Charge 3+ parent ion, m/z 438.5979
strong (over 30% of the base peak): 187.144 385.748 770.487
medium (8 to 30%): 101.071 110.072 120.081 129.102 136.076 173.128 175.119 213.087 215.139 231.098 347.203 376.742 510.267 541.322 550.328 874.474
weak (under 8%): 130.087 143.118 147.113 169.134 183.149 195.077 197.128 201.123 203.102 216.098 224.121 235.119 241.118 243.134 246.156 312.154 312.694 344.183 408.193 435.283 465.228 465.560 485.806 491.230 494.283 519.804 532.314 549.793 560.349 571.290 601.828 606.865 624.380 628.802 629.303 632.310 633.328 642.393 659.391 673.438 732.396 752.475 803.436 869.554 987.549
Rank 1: TLETVPLERKK
Chance of being right: 0.99
Chemical formula: C58H104N16O18
Intensity explained: 62%
Cleavages seen: 8 of 10
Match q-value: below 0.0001
From protein: Heterogeneous nuclear ribonucleoproteins A2/B1 (Hnrnpa2b1, O88569)
Position in protein: 4-14
Species: Mus musculus
What each peak is:
129.102,y1-H2O
130.087,y1-NH3
147.113,y1
187.144,a2
197.128,b2-H2O
203.102,int. ET-CO
213.087,int. ET-H2O
215.139,b2
231.098,int. ET
243.134,int. LE
344.183,b3
376.742,y6-H2O 2+
385.748,y6 2+
435.283,y7 2+
485.806,y8 2+
541.322,y9-H2O 2+
550.328,y9 2+
560.349,y4
606.865,y10 2+
624.380,int. PLERK
673.438,y5
752.475,y6-H2O
770.487,y6
869.554,y7
Probably mixed in: ISQLAAVNRESK/3 at m/z 439.25, with b2 201.123, y5 633.328, y6 732.396, y7 803.436, y8 874.474

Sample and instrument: Taxon: Mus musculus. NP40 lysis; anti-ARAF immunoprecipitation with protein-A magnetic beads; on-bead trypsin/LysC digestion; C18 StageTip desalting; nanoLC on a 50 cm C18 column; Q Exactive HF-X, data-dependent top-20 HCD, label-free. Experimental condition: strain: NRAS-mutated mouse melanoma cells; material: cultured melanoma cells; medium: HAM F-12 with 10% fetal bovine serum; extract: anti-ARAF immunoprecipitation, on-bead tryptic digest. The digestion used trypsin. Which instrument and fragmentation? Q Exactive HF-X and HCD.